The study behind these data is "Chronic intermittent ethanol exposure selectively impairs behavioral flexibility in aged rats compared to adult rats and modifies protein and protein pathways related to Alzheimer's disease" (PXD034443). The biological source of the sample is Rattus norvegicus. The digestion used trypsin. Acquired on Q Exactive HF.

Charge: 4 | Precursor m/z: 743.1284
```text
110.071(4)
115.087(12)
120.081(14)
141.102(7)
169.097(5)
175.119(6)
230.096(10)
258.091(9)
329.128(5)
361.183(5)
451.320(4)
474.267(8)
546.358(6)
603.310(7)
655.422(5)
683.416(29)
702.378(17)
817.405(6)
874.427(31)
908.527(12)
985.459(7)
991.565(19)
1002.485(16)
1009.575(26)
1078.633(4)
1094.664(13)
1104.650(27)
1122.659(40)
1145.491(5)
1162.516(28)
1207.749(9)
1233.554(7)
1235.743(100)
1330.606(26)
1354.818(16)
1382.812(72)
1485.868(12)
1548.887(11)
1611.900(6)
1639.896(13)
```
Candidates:
1) [+304.2071]-GALHPQTILFPC[+57.0215]PAC[+57.0215]QGDVELGER (0.99)
Modified residues: a TMTpro tag on the N-terminus, carbamidomethylation on C12 and carbamidomethylation on C15
Theoretical neutral mass: 2968.4860 Da
Protein's organism: Rattus norvegicus
Neutral mass: 2968.484 Da
Stretches of unproven order: G1-L3, P5-Q6, P11-C12, G22-E23
Fragment matches: 1235.743 b9, 1382.812 b10, 1122.659 b8, 874.427 y8, 683.416 b4, 1162.516 y10, 1104.650 b8-H2O, 1330.606 y12, 1009.575 b7, 991.565 b7-H2O, 702.378 y6, 1354.818 a10, 1002.485 y9, 120.081 imm(F), 1639.896 b12, 1094.664 a8, 908.527 b6, 230.096 PC[+57.0215]-CO internal, 258.091 PC[+57.0215] internal, 1207.749 a9, 474.267 y4, 985.459 y9-NH3, 603.310 y5, 1233.554 y11, 141.102 PA-CO internal, 175.119 y1, 1611.900 a12, 817.405 y7, 546.358 b3, 1145.491 y10-NH3, 329.128 C[+57.0215]PA internal, 655.422 a4, 169.097 PA internal, 361.183 y3, 110.071 imm(H)